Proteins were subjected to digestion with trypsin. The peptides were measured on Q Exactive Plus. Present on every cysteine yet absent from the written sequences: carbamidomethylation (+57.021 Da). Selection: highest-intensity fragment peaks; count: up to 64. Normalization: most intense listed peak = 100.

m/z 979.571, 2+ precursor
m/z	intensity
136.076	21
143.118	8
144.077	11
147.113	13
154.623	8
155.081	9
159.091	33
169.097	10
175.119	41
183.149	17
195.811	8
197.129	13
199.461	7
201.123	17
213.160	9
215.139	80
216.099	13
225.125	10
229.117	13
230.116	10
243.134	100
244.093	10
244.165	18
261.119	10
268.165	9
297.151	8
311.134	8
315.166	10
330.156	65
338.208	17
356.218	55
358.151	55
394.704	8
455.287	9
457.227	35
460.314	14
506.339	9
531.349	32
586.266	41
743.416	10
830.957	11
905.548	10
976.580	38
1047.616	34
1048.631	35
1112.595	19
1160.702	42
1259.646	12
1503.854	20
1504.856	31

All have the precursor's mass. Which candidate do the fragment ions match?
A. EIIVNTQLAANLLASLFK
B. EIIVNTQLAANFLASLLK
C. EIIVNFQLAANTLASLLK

B fits best. b and y ions matched: 9 for A, 11 for B and 7 for C.

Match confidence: 0.99
Fragment matches: 147.11 y1; 460.31 y4; 531.35 y5; 905.55 y8; 976.58 y9; 1047.62 y10; 1160.70 y11; 1503.85 y14; 243.13 b2; 356.22 b3; 455.29 b4; 743.42 y14-18^2; 225.13 b2-18; 338.21 b3-18; 215.14 a2; 201.12 int SL; 213.16 int IV; 216.10 int NT; 230.12 int TQ; 315.17 int VNT; 1504.86 y14 iso1